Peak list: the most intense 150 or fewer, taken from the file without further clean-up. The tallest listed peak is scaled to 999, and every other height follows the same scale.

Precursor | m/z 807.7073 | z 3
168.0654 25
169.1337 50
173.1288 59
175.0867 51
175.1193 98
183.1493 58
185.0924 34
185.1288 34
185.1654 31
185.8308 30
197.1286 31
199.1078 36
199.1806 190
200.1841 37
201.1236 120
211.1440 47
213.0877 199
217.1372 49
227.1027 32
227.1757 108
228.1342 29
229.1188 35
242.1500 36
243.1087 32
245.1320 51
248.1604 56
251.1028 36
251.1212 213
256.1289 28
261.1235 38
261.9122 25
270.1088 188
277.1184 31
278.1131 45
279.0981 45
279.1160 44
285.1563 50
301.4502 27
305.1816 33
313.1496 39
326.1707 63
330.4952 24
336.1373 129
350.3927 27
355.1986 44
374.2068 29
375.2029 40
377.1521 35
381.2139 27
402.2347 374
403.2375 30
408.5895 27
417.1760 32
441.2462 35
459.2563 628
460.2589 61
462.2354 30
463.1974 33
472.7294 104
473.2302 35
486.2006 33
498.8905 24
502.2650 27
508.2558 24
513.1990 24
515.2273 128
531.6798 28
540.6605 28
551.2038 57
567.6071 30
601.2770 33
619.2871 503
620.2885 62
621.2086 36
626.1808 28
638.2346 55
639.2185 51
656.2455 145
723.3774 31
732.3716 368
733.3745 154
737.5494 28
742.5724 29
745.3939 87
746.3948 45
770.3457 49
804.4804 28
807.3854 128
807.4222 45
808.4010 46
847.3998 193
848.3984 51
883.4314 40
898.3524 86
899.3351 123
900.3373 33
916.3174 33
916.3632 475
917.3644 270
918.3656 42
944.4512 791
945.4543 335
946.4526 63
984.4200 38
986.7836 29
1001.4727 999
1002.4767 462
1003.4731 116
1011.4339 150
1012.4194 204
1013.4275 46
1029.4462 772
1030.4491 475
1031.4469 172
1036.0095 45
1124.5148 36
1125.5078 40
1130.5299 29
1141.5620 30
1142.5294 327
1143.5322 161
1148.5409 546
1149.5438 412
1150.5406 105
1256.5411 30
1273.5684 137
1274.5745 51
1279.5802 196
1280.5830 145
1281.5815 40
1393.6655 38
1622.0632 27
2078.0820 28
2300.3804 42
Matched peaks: 248.1604 [y2+]; 305.1816 [y3+]; 402.2347 [y4+]; 459.2563 [y5+]; 619.2871 [y6+]; 732.3716 [y7+]; 847.3998 [y8+]; 944.4512 [y9+]; 472.7294 [y9++]; 1001.4727 [y10+]; 1148.5409 [y11+]; 1279.5802 [y12+]; 883.4314 [y16++]; 656.2455 [b6+]; 377.1521 [b7++]; 916.3632 [b8+]; 1029.4462 [b9+]; 515.2273 [b9++]; 1142.5294 [b10+]; 1273.5684 [b11+]; 441.2462 [y5-H2O+]; 601.2770 [y6-H2O+]; 1130.5299 [y11-H2O+]; 551.2038 [b5-H2O+]; 638.2346 [b6-H2O+]; 639.2185 [b6-NH3+]; 898.3524 [b8-H2O+]; 899.3351 [b8-NH3+]; 1011.4339 [b9-H2O+]; 1012.4194 [b9-NH3+]; 1124.5148 [b10-H2O+]; 1125.5078 [b10-NH3+]; 1256.5411 [b11-NH3+]; 185.0924 [SP internal]; 199.1806 [LI-CO internal]; 201.1236 [DI-CO internal]; 213.0877 [PD internal]; 217.1372 [IM-CO internal]; 227.1757 [LI internal]; 229.1188 [DI internal]; 245.1320 [IM internal]; 251.1212 [MF-CO internal]; 256.1289 [PGT internal]; 261.1235 [PY internal]; 270.1088 [GPD internal]; 279.1160 [MF internal]; 313.1496 [GPGT internal]; 326.1707 [PDI internal]; 336.1373 [MFG internal]; 374.2068 [PYL internal]; 417.1760 [FGPD internal]; 486.2006 [PDIC[Carbamidomethyl] internal]; 200.1841 [LI-CO internal 13C]; 403.2375 [y4+ 13C]; 460.2589 [y5+ 13C]; 473.2302 [y9++ 13C]; 620.2885 [y6+ 13C]; 733.3745 [y7+ 13C]; 848.3984 [y8+ 13C]; 900.3373 [b8-NH3+ 13C]; 917.3644 [b8+ 13C]; 918.3656 [b8+ 13C2]; 945.4543 [y9+ 13C]; 946.4526 [y9+ 13C2]; 1002.4767 [y10+ 13C]; 1003.4731 [y10+ 13C2]; 1013.4275 [b9-NH3+ 13C]; 1030.4491 [b9+ 13C]; 1031.4469 [b9+ 13C2]; 1143.5322 [b10+ 13C]; 1149.5438 [y11+ 13C]; 1150.5406 [y11+ 13C2]; 1274.5745 [b11+ 13C]; 1280.5830 [y12+ 13C]; 1281.5815 [y12+ 13C2]
Best match: QMHGDSPYLIMFGPDIC[Carbamidomethyl]GPGTK (prob. 99%)
Precursor error: +1.6 ppm
Measured neutral mass: 2420.100 Da
Residues the ladder does not order: Q1-S6, T21-K22

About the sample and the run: Peptides were produced with trypsin as the protease. Analysis was carried out on Q Exactive.